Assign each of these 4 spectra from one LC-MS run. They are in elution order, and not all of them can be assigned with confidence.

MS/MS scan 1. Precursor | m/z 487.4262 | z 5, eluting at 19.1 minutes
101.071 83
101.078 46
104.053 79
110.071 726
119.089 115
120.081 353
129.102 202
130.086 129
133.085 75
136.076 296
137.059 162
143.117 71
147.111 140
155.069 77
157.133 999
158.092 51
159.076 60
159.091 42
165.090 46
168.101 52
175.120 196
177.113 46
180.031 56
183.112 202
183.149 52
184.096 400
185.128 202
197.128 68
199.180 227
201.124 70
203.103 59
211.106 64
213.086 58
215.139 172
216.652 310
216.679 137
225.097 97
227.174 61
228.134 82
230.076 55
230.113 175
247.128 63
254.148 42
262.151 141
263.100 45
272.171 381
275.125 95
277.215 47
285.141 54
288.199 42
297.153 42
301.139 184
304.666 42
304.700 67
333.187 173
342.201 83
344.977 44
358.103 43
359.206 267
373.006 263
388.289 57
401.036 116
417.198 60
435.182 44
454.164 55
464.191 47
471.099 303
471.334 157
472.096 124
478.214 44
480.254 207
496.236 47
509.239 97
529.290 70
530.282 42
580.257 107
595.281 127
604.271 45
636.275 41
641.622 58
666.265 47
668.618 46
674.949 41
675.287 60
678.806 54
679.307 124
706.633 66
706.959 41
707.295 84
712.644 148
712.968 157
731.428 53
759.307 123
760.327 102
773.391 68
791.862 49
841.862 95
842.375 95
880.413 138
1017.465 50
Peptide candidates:
  ALLN[Deamidated]NSHYYHMAHGK[Succinyl]DFASR, 0.45
  ALLNN[Deamidated]SHYYHMAHGK[Succinyl]DFASR, 0.45
What each peak is under the best match: {"104.05": "Imm-M", "110.07": "Imm-H", "120.08": "Imm-F", "136.08": "Imm-Y", "157.13": "a_2", "158.09": "y_1-NH3", "175.12": "y_1", "185.13": "b_2", "262.15": "y_2", "333.19": "y_3", "342.20": "LLN[Deamidated] internal", "454.16": "N[Deamidated]NSH internal", "464.19": "HYY internal", "480.25": "y_4", "509.24": "y_8^2", "595.28": "y_5", "636.28": "y_15^3", "678.81": "y_11^2", "712.64": "y_17^3", "760.33": "y_12^2", "841.86": "y_13^2", "880.41": "y_7", "1017.47": "y_8"}

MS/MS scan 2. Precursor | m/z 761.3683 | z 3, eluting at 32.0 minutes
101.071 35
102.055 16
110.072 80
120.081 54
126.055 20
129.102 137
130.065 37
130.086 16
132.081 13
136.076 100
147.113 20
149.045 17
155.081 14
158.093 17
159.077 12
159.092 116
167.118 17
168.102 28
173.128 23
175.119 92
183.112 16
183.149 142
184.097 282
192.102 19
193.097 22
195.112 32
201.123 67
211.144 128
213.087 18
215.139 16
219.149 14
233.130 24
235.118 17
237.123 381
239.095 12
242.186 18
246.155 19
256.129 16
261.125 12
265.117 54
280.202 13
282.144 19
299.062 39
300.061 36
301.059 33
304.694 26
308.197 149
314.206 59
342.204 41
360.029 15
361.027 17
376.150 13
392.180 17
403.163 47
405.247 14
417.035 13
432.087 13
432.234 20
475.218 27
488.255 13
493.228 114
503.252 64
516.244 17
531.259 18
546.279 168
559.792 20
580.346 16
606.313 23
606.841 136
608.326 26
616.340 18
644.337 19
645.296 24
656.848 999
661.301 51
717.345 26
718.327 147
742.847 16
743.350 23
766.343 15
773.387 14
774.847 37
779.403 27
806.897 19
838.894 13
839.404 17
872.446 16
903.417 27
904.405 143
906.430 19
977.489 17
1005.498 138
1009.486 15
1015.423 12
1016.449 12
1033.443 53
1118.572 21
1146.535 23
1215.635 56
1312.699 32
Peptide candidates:
  TYK[Succinyl]LKPGTM[Oxidation]IEWGN[Deamidated]NWAR, 0.40
  something else, 0.60
What each peak is: {"102.06": "Imm-E", "136.08": "Imm-Y", "158.09": "y_1-NH3", "159.09": "Imm-W", "175.12": "y_1", "237.12": "a_2", "246.16": "y_2", "256.13": "PGT internal", "265.12": "b_2", "403.16": "PGTM[Oxidation] internal", "432.23": "y_3", "475.22": "b_3-H2O", "493.23": "b_3", "516.24": "PGTM[Oxidation]I internal", "546.28": "y_4", "606.31": "b_4", "661.30": "y_5", "718.33": "y_6", "742.85": "y_13-CH4SO^2", "743.35": "y_13-CH4SO^2 iso1", "774.85": "y_13^2", "806.90": "y_14-CH4SO^2", "838.89": "y_14^2", "904.41": "y_7", "977.49": "y_16-CH4SO^2", "1009.49": "y_16^2", "1033.44": "y_8", "1146.54": "y_9"}

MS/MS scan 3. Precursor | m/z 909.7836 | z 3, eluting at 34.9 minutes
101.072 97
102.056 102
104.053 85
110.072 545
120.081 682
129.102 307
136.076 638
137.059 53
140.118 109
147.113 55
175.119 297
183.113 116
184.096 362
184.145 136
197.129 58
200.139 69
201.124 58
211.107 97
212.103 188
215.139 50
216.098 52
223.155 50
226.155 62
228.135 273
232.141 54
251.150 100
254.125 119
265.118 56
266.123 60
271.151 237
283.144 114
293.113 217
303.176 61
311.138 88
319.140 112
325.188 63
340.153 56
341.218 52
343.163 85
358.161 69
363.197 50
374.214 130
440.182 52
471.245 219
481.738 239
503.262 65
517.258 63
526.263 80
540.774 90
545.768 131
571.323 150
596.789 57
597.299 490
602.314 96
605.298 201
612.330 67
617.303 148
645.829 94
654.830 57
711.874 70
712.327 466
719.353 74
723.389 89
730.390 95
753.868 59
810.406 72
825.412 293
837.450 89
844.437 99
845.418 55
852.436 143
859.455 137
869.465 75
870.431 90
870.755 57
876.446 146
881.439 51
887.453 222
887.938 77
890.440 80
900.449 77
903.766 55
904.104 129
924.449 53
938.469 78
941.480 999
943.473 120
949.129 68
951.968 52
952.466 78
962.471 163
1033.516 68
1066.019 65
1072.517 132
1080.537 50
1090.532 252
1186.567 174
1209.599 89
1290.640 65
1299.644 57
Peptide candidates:
  NRPGNALEK[Succinyl]EVESIGAHLN[Deamidated]AYSTR, 0.90
Modifications: succinylation on K9 and deamidation on N19 | Matched intensity: 48% | Residues whose order the peaks leave open: N1-R2, P3-L7, S22-T23
What each peak is: {"102.06": "Imm-E", "110.07": "Imm-H", "136.08": "Imm-Y", "175.12": "y_1", "183.11": "SI-H2O internal", "201.12": "SI internal", "223.16": "HL-CO internal", "251.15": "HL internal", "254.13": "b_2-NH3", "266.12": "GAH internal", "271.15": "b_2", "340.15": "EK[Succinyl]-H2O internal", "358.16": "EK[Succinyl] internal", "363.20": "y_3", "471.25": "LEK[Succinyl] internal", "481.74": "y_8^2", "517.26": "y_9^2", "526.26": "y_4", "540.77": "b_9^2", "545.77": "y_10^2", "596.79": "b_10-NH3^2", "597.30": "y_5", "602.31": "y_11^2", "605.30": "b_10^2", "645.83": "y_12^2", "654.83": "b_11^2", "712.33": "y_6", "719.35": "b_12^2", "723.39": "b_7", "753.87": "b_13-H2O^2", "810.41": "b_14-H2O^2", "825.41": "y_7", "852.44": "b_8", "904.10": "precursor-NH3^3", "938.47": "y_16^2", "951.97": "b_17^2", "952.47": "b_17^2 iso1", "962.47": "y_8", "1033.52": "y_9", "1066.02": "b_19^2", "1072.52": "y_10-H2O", "1080.54": "b_9", "1090.53": "y_10", "1209.60": "b_10", "1290.64": "y_12"}

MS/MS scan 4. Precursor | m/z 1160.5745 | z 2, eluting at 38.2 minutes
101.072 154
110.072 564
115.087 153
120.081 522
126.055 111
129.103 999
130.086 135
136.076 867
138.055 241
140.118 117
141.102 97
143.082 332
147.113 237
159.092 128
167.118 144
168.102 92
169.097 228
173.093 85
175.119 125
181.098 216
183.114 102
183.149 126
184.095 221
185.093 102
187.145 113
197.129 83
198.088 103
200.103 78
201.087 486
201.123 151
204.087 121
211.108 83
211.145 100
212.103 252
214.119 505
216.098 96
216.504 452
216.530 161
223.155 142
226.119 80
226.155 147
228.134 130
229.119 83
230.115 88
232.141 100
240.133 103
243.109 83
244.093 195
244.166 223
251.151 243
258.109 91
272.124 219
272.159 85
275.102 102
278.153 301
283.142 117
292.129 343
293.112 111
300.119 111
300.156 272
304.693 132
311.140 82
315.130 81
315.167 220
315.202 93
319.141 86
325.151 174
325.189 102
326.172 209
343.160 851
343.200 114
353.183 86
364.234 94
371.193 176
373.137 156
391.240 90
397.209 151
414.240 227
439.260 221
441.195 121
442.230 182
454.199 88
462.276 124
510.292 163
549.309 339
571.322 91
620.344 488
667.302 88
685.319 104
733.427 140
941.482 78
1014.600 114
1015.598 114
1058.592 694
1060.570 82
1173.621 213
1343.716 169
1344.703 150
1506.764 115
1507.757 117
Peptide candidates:
  AAAEVN[Deamidated]QEYGLDPK[Succinyl]IASAIMK, 0.70
  AAAEVNQ[Deamidated]EYGLDPK[Succinyl]IASAIMK, 0.15
What each peak is under the best match: {"101.07": "Imm-Q", "115.09": "a_2", "129.10": "y_1-H2O", "130.09": "y_1-NH3", "136.08": "Imm-Y", "143.08": "b_2", "147.11": "y_1", "212.10": "ASA-H2O internal", "214.12": "b_3", "230.12": "ASA internal", "272.12": "AAE internal", "272.16": "IAS internal", "278.15": "y_2", "300.16": "AEV internal", "315.17": "a_4", "325.15": "b_4-H2O", "326.17": "LDP internal", "343.16": "b_4", "343.20": "IASA internal", "371.19": "AAEV internal", "373.14": "N[Deamidated]QE internal", "391.24": "y_3", "441.20": "DPK[Succinyl] internal", "442.23": "b_5", "462.28": "y_4", "510.29": "PK[Succinyl]IA internal", "549.31": "y_5", "620.34": "y_6", "667.30": "b_7-H2O", "685.32": "b_7", "733.43": "y_7", "1058.59": "y_9", "1173.62": "y_10", "1343.72": "y_12"}

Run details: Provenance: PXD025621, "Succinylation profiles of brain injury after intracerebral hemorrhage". The sample originates from Mus musculus. Sample details: strain: C57BL/6; material: brain tissue; treatment: sham (saline injection); time: 3 days after surgery; extract: succinyllysine-enriched peptides. Enzyme used for proteolysis: trypsin. These are HCD spectra acquired on Q Exactive HF.